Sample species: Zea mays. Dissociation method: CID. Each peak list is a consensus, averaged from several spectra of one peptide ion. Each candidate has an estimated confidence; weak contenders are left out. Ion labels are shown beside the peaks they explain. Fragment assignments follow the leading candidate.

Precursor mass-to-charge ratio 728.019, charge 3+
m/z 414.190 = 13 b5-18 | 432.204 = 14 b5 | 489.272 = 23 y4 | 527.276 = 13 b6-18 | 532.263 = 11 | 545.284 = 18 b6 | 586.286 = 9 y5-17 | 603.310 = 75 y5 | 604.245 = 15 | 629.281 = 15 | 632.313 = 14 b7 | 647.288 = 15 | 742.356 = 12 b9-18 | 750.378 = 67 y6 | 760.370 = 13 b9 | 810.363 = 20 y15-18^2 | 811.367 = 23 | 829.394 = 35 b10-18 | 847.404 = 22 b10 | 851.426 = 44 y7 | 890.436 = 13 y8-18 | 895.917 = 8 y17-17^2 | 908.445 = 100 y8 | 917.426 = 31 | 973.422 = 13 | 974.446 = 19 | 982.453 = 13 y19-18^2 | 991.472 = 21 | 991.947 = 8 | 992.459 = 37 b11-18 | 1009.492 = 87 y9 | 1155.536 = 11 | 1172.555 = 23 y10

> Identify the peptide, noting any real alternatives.
TVSSGISGASYYTGTFNTVNR - 99%